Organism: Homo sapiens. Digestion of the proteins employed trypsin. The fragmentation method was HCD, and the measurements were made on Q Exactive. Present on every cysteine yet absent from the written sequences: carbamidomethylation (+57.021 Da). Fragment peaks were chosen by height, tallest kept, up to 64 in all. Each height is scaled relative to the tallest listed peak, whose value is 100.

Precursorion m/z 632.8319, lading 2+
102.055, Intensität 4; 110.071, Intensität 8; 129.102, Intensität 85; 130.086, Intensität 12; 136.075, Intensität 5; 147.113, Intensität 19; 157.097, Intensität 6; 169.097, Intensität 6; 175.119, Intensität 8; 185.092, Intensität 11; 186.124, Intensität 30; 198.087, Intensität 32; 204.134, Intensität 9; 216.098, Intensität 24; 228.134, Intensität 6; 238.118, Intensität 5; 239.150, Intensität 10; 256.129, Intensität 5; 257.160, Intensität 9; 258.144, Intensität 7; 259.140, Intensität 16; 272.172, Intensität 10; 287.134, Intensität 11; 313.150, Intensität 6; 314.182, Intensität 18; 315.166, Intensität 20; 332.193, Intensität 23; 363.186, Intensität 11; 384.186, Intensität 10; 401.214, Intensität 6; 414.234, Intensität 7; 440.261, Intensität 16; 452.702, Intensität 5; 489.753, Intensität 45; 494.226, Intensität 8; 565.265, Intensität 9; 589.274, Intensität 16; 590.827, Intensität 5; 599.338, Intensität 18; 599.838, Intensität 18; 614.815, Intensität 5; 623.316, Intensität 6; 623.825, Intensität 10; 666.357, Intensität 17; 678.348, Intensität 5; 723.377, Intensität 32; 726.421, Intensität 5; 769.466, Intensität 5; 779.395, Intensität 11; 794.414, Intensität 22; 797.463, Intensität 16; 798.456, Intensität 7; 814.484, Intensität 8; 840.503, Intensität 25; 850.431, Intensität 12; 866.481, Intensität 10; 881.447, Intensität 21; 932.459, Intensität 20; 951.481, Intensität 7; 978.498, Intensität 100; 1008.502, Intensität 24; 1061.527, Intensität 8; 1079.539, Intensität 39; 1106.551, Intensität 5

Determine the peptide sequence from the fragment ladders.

A neutral mass of 1263.649 Da follows from the precursor at m/z 632.8319 with charge 2+.

With water plus a proton (19.018) as the starting point, the y ladder from the C-terminus reads:
y1 147.113: +128.095 = K
y3 363.186: +216.073 = maybe D + T, or E + S; order not shown
y4 494.226: +131.040 = M
y5 565.265: +71.039 = A
y6 678.348: +113.083 = L/I
y7 779.395: +101.047 = T
y8 850.431: +71.036 = A
y9 951.481: +101.050 = T
y10 1008.502: +57.021 = G
y11 1079.539: +71.037 = A
Remainder from the last y ion to MH+: 185.12 = maybe G + K; order not shown

The b series goes from the N-terminus, and its starting value is a proton (1.007):
b2 186.124: +185.117 = maybe G + K; order not shown
b3 257.160: +71.036 = A
b4 314.182: +57.022 = G

So far the sequence reads <185.117>AGTATLAM<216.073>K, with masses in place of the unread parts. I and L are not distinguished.

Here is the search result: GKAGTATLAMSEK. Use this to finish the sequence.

185.117 Da is GK, whose residues add up to 185.116.
216.073 Da is SE, whose residues add up to 216.075.
Total: 1263.649 Da calculated, 1263.649 Da from the precursor.

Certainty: very high, 99%
Ion assignments: 102.055 -> Imm-E, 129.102 -> y1-H2O, 130.086 -> y1-NH3, 147.113 -> y1, 169.097 -> b2-NH3, 186.124 -> b2, 239.150 -> b3-H2O, 257.160 -> b3, 258.144 -> y2-H2O, 314.182 -> b4, 363.186 -> y3, 494.226 -> y4, 565.265 -> y5, 623.825 -> parent-H2O 2+, 678.348 -> y6, 779.395 -> y7, 850.431 -> y8, 951.481 -> y9, 1008.502 -> y10, 1061.527 -> y11-H2O, 1079.539 -> y11